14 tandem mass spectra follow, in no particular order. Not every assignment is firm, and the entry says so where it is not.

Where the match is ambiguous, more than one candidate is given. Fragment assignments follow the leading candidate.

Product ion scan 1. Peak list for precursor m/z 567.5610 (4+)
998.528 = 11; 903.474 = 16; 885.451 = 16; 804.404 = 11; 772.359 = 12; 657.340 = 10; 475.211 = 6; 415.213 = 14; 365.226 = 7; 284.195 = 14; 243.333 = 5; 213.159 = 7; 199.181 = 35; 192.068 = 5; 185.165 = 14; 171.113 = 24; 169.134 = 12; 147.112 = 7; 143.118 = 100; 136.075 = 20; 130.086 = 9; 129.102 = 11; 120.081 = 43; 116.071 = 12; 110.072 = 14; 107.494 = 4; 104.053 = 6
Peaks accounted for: 104.053 (imm M) | 110.072 (imm H) | 120.081 (imm F) | 129.102 (y1-18) | 130.086 (y1-17) | 143.118 (a2) | 147.112 (y1) | 171.113 (b2) | 284.195 (b3) | 415.213 (y3) | 657.340 (y5) | 804.404 (y6) | 885.451 (y7-18) | 903.474 (y7)
Peptide candidates:
#1 GLLISAIRDNDPVVFLEHMK (90%)

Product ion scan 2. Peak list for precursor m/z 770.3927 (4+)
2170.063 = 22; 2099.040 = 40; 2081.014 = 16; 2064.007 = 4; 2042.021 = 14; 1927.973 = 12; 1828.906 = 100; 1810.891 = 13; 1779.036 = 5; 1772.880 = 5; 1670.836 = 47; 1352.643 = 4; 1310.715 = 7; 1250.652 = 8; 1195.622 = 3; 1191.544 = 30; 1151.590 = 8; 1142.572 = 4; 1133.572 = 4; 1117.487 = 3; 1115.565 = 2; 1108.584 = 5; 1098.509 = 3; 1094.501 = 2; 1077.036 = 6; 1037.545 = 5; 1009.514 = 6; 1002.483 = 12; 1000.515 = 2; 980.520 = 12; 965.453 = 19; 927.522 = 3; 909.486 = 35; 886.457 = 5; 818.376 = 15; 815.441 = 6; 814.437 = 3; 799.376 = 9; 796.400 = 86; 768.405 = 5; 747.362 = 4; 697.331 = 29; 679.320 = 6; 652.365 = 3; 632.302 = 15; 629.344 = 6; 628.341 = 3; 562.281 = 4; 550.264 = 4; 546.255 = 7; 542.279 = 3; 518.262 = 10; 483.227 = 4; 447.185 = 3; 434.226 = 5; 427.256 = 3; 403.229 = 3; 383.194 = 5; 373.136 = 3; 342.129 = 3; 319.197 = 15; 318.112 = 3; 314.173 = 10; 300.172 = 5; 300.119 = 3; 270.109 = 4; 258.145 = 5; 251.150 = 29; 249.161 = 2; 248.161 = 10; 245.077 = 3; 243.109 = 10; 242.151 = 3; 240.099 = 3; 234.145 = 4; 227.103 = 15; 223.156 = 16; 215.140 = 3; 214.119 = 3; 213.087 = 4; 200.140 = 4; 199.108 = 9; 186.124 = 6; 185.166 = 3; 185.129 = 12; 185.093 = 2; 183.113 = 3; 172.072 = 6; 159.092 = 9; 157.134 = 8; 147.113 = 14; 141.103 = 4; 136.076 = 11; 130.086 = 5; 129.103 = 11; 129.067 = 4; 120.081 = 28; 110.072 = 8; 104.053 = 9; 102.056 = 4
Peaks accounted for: 102.056 (imm E) | 110.072 (imm H) | 120.081 (imm F) | 129.067 (internal AG) | 129.103 (y1-18) | 130.086 (y1-17) | 147.113 (y1) | 157.134 (internal IA-28) | 172.072 (internal GN) | 185.093 (internal PD-28) | 185.129 (internal IA) | 186.124 (internal NV-28) | 199.108 (internal TP) | 213.087 (internal PD) | 214.119 (internal NV) | 223.156 (a2) | 227.103 (internal PE) | 242.151 (internal IAG) | 243.109 (internal AGN) | 248.161 (y2) | 251.150 (b2) | 258.145 (internal VGT) | 300.119 (internal PDS) | 319.197 (y3) | 434.226 (y4) | 447.185 (internal PDSF) | 546.255 (internal PDSFV) | 550.264 (b5) | 562.281 (y6) | 679.320 (b6-18) | 697.331 (b6) | 747.362 (y8) | 768.405 (a7) | 796.400 (b7) | 886.457 (y17(2+)) | 909.486 (b8) | 980.520 (b9) | 1037.545 (b10) | 1077.036 (y22-17(2+)) | 1133.572 (b11-18) | 1151.590 (b11) | 1250.652 (b12) | 1670.836 (y16) | 1810.891 (y18-18) | 1828.906 (y18) | 1927.973 (y19) | 2042.021 (y20) | 2081.014 (y21-18) | 2099.040 (y21) | 2170.063 (y22)
Peptide candidates:
#1 HLPDSFVIAGNVGTPEAVRELENAGADATK (99%)

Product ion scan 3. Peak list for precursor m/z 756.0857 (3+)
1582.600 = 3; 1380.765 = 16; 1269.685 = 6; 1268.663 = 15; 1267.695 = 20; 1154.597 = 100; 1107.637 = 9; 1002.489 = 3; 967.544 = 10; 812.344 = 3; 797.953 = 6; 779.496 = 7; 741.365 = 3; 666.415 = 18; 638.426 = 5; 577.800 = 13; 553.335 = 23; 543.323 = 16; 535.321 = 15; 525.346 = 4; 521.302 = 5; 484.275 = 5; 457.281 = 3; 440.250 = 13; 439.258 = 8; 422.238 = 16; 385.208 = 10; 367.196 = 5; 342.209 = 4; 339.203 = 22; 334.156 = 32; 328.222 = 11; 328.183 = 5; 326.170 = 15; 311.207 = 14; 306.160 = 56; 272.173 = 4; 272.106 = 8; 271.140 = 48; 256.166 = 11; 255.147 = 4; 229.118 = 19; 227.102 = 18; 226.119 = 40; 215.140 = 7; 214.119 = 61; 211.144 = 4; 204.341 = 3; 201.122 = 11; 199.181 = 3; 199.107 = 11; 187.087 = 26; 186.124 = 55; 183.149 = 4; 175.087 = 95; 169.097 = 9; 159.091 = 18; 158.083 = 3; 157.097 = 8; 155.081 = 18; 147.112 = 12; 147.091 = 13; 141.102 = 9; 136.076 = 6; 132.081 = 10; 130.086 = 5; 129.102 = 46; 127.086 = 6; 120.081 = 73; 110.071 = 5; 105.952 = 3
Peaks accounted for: 120.081 (imm F) | 159.091 (imm W) | 226.119 (internal PGA) | 255.147 (y2-17) | 272.173 (y2) | 306.160 (a2) | 328.222 (internal LTL) | 334.156 (b2) | 339.203 (internal PGAL) | 440.250 (internal PGALT) | 543.323 (y5) | 553.335 (internal PGALTL) | 577.800 (y10(2+)) | 797.953 (y14(2+)) | 1154.597 (y10) | 1267.695 (y11) | 1380.765 (y12)
Peptide candidates:
#1 FWPGALTLILPC[+71.0371]KPDALSPR (90%)

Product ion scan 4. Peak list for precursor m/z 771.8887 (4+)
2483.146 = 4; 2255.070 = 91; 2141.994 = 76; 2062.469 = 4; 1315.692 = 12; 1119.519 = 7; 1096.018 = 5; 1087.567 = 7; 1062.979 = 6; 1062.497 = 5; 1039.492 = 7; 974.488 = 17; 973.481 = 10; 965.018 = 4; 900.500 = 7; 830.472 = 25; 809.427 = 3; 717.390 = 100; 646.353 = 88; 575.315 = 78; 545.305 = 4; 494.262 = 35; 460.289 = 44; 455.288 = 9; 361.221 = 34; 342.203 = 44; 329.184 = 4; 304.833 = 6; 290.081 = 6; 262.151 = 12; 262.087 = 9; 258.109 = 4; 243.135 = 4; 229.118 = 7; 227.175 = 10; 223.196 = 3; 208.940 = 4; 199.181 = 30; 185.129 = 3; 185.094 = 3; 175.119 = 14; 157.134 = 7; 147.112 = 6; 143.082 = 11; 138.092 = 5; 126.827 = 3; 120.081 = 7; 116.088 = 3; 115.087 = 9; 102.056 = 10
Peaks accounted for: 102.056 (imm E) | 115.087 (internal AA-28) | 143.082 (internal AA) | 157.134 (internal LA-28) | 175.119 (y1) | 185.129 (internal LA) | 199.181 (internal LL-28) | 227.175 (internal LL) | 229.118 (internal ID) | 243.135 (internal LE) | 258.109 (internal AAD) | 262.087 (a2) | 262.151 (y2) | 290.081 (b2) | 342.203 (internal ELV) | 361.221 (y3) | 460.289 (y4) | 575.315 (y5) | 646.353 (y6) | 717.390 (y7) | 830.472 (y8) | 900.500 (y16(2+)) | 965.018 (y17(2+)) | 1062.497 (b17-18(2+)) | 1062.979 (b17-17(2+)) | 1119.519 (b18-17(2+)) | 2141.994 (b17) | 2255.070 (b18)
Peptide candidates:
#1 DC[+71.0371]LM[+15.9949]HIDQLEELVRETELLAADVVSR (90%)

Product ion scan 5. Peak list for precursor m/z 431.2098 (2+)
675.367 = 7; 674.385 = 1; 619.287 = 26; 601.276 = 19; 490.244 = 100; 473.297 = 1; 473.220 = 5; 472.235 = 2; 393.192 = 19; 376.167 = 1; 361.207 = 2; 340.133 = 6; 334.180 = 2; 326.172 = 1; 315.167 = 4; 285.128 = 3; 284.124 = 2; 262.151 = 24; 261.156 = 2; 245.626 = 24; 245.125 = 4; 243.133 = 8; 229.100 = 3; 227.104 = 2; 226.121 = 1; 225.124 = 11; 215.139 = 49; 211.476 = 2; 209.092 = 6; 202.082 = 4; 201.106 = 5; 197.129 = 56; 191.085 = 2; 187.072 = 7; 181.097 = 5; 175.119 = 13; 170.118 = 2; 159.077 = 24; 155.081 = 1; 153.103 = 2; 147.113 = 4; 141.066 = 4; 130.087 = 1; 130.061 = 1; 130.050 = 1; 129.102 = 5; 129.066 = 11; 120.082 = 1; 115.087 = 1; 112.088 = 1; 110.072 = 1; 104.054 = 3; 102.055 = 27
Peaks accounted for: 102.055 (a1) | 104.054 (imm M) | 112.088 (imm R-17) | 175.119 (y1) | 201.106 (internal PM-28) | 209.092 (internal EP-18) | 215.139 (a2) | 225.124 (b2-18) | 227.104 (internal EP) | 229.100 (internal PM) | 243.133 (b2) | 245.125 (y2-17) | 245.626 (y4(2+)) | 262.151 (y2) | 376.167 (y3-17) | 393.192 (y3) | 472.235 (y4-18) | 473.220 (y4-17) | 490.244 (y4) | 601.276 (y5-18) | 619.287 (y5)
Peptide candidates:
#1 EIEPMSR (99%)

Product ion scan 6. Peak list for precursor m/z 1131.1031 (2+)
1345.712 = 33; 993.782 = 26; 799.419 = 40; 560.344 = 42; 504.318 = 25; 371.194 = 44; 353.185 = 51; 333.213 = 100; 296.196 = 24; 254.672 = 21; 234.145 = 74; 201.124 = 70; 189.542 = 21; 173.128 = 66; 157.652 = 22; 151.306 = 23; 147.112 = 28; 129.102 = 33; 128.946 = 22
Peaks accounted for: 129.102 (y1-18) | 147.112 (y1) | 173.128 (a2) | 201.124 (b2) | 234.145 (y2) | 333.213 (y3) | 371.194 (b4-18) | 560.344 (y5) | 799.419 (b8-18) | 1345.712 (y12)
Peptide candidates:
#1 TVSTVSELVNNTNTQINIVSK (90%)

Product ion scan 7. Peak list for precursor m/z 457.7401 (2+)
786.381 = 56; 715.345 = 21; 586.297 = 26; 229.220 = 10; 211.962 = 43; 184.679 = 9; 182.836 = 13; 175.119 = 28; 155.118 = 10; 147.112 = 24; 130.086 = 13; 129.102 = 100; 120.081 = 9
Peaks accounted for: 120.081 (imm F) | 175.119 (y1) | 586.297 (y4) | 715.345 (y5) | 786.381 (y6)
Peptide candidates:
#1 KAEFYTR (99%)

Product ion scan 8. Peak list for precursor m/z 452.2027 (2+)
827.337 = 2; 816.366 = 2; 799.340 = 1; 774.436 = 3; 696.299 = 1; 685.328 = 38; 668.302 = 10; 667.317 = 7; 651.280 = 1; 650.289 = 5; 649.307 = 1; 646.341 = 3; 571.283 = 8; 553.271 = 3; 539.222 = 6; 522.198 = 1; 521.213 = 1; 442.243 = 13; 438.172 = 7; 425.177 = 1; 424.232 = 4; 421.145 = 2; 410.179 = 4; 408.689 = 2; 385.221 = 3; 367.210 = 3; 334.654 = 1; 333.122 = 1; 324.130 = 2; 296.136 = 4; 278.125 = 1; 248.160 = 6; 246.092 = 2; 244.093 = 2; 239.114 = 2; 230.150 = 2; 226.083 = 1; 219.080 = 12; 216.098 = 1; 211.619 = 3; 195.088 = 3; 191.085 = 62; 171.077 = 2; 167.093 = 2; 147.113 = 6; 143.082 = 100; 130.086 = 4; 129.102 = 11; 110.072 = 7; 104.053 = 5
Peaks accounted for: 104.053 (imm M) | 110.072 (imm H) | 129.102 (y1-18) | 130.086 (y1-17) | 147.113 (y1) | 167.093 (internal GH-28) | 191.085 (a2) | 195.088 (internal GH) | 216.098 (internal NE-28) | 219.080 (b2) | 226.083 (internal NE-18) | 230.150 (y2-18) | 239.114 (internal HT) | 244.093 (internal NE) | 246.092 (internal MN) | 248.160 (y2) | 278.125 (internal GHT-18) | 296.136 (internal GHT) | 324.130 (internal EGH) | 333.122 (b3) | 334.654 (y6-17(2+)) | 367.210 (y3-18) | 385.221 (y3) | 408.689 (y7(2+)) | 424.232 (y4-18) | 425.177 (internal EGHT) | 438.172 (internal NEGH) | 442.243 (y4) | 553.271 (y5-18) | 571.283 (y5) | 667.317 (y6-18) | 668.302 (y6-17) | 685.328 (y6) | 799.340 (y7-17) | 816.366 (y7)
Peptide candidates:
#1 SMNEGHTK (99%)

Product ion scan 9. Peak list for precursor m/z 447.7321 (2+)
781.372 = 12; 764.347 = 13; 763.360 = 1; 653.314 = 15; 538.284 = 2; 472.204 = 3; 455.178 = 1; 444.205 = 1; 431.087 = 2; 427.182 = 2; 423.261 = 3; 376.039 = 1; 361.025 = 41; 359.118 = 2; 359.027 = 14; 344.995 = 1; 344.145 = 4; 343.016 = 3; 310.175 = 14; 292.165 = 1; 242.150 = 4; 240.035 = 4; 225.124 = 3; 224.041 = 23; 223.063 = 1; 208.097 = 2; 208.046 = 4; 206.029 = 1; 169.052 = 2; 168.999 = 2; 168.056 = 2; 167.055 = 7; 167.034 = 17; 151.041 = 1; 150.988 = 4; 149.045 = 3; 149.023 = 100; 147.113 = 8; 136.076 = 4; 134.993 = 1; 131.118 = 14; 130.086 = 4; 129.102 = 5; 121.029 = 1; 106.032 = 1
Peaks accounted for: 129.102 (y1-18) | 130.086 (y1-17) | 136.076 (imm Y) | 147.113 (y1) | 225.124 (b2-17) | 242.150 (b2) | 292.165 (y2-18) | 310.175 (y2) | 344.145 (internal DDI) | 359.118 (internal QDD) | 423.261 (y3) | 444.205 (a4) | 455.178 (b4-17) | 472.204 (b4) | 538.284 (y4) | 653.314 (y5) | 763.360 (y6-18) | 764.347 (y6-17) | 781.372 (y6)
Peptide candidates:
#1 LQDDIYK (99%)

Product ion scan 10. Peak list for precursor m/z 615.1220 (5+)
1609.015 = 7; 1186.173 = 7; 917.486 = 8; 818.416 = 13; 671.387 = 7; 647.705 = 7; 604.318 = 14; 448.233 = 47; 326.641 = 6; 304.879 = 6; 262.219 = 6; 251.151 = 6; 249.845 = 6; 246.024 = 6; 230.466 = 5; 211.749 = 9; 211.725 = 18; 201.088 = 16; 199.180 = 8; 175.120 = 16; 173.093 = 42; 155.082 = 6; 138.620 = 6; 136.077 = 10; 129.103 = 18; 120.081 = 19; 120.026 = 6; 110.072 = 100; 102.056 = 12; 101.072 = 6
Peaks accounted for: 101.072 (imm Q) | 102.056 (imm E) | 110.072 (imm H) | 136.077 (imm Y) | 173.093 (a2) | 175.120 (y1) | 201.088 (b2) | 251.151 (internal HL) | 448.233 (y3) | 604.318 (y5) | 818.416 (y7) | 917.486 (y8)
Peptide candidates:
#1 AEQYRTEAGDHLLIAVHHLVVDGVSWR (60%)
#2 other (40%)

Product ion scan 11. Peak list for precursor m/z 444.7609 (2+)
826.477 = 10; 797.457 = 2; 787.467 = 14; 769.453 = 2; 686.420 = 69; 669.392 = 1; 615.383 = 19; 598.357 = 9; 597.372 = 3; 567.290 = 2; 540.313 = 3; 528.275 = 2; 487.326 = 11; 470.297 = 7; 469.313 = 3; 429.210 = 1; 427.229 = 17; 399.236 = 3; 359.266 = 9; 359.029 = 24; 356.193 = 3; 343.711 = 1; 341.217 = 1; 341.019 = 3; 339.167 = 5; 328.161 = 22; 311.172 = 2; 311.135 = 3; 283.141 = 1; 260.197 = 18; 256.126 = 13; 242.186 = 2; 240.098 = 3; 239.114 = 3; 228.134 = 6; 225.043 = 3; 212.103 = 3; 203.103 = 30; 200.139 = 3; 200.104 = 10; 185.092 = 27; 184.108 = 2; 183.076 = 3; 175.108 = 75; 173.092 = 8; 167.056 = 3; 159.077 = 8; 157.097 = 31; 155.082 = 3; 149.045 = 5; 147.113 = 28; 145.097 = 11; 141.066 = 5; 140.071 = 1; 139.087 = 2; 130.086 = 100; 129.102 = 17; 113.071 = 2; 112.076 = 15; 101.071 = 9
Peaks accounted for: 101.071 (imm Q) | 129.102 (y1-18) | 130.086 (y1-17) | 145.097 (internal TA-28) | 147.113 (y1) | 155.082 (internal TA-18) | 173.092 (internal TA) | 175.108 (a2) | 185.092 (b2-18) | 200.104 (internal AQ) | 200.139 (internal QV-28) | 203.103 (b2) | 228.134 (internal QV) | 242.186 (y2-18) | 256.126 (b3-18) | 260.197 (y2) | 328.161 (internal AQQ) | 341.217 (internal QVL) | 343.711 (y6(2+)) | 356.193 (internal QQV) | 359.266 (y3) | 427.229 (internal AQQV) | 429.210 (internal TAQQ) | 469.313 (y4-18) | 470.297 (y4-17) | 487.326 (y4) | 598.357 (y5-17) | 615.383 (y5) | 669.392 (y6-17) | 686.420 (y6) | 769.453 (y7-18) | 787.467 (y7)
Peptide candidates:
#1 TTAQQVLK (99%)

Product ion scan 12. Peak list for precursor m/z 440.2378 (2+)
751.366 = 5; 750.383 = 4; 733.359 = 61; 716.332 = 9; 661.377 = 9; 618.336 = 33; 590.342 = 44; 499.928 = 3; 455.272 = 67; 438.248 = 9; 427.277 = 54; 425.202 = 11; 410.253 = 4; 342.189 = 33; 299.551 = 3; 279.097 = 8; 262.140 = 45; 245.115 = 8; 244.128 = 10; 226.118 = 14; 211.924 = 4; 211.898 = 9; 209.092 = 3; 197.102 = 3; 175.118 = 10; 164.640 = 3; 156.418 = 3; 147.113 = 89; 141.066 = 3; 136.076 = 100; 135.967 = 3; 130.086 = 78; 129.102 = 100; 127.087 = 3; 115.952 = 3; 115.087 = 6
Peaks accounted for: 129.102 (y1-18) | 130.086 (y1-17) | 136.076 (imm Y) | 147.113 (y1) | 197.102 (b2-17) | 244.128 (y2-18) | 245.115 (y2-17) | 262.140 (y2) | 279.097 (internal YD) | 342.189 (b3) | 425.202 (y3) | 427.277 (a4) | 438.248 (b4-17) | 455.272 (b4) | 590.342 (a5) | 618.336 (b5) | 716.332 (b6-17) | 733.359 (b6)
Peptide candidates:
#1 RGQIYDK (98%)

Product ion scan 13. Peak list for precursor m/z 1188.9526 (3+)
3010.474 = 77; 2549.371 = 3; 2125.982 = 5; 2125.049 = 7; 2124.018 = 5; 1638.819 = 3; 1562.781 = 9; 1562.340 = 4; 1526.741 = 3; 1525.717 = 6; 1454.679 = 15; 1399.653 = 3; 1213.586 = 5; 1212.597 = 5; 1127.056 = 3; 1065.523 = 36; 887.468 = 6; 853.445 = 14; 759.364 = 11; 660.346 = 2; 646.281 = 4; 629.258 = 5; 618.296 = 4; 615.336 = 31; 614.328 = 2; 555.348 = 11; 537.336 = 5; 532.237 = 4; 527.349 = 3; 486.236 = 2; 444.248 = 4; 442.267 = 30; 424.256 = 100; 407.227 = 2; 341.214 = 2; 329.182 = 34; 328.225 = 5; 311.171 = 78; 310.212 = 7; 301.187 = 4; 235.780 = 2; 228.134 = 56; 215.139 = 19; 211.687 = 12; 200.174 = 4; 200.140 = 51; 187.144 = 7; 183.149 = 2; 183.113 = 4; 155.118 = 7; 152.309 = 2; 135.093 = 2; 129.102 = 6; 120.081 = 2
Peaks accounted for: 120.081 (imm F) | 129.102 (y1-18) | 187.144 (internal IT-28) | 200.140 (a2) | 215.139 (internal IT) | 228.134 (b2) | 301.187 (a3) | 310.212 (internal ITI-18) | 311.171 (b3-18) | 328.225 (internal ITI) | 329.182 (b3) | 424.256 (b4-18) | 442.267 (b4) | 486.236 (internal PGMTV) | 532.237 (internal PFSAE) | 537.336 (b5-18) | 555.348 (b5) | 615.336 (y5) | 646.281 (internal PFSAEN) | 853.445 (y7) | 1065.523 (y9) | 1212.597 (y10) | 1454.679 (y13) | 1525.717 (y14) | 1638.819 (y15) | 2124.018 (y20) | 3010.474 (y28)
Peptide candidates:
#1 NITILPFSAENIKPGMTVIAGNAFPDTHPEIEK (90%)

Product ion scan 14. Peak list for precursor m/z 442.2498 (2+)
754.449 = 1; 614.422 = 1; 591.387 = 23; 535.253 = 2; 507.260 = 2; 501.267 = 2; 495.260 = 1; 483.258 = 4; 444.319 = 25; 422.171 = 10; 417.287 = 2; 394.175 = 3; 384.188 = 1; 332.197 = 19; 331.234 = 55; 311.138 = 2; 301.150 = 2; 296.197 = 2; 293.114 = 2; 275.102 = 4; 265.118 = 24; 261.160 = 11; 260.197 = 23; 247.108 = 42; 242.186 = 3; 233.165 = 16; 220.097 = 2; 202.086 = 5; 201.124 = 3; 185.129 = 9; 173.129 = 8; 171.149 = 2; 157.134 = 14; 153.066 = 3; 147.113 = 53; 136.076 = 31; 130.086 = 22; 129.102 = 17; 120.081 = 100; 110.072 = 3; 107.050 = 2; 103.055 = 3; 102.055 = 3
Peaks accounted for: 102.055 (a1) | 120.081 (imm F) | 129.102 (y1-18) | 130.086 (y1-17) | 136.076 (imm Y) | 147.113 (y1) | 157.134 (internal IA-28) | 185.129 (internal IA) | 233.165 (internal FI-28) | 242.186 (y2-18) | 260.197 (y2) | 261.160 (internal FI) | 265.118 (a2) | 275.102 (b2-18) | 293.114 (b2) | 296.197 (y5(2+)) | 311.138 (internal YF) | 331.234 (y3) | 332.197 (internal FIA) | 422.171 (b3-18) | 444.319 (y4) | 495.260 (internal YFIA) | 535.253 (b4-18) | 591.387 (y5) | 754.449 (y6)
Peptide candidates:
#1 EYFIAIK (99%)

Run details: Sample: Bacillus subtilis subsp. subtilis str. 168. Proteins were subjected to digestion with trypsin. The data come from Q Exactive.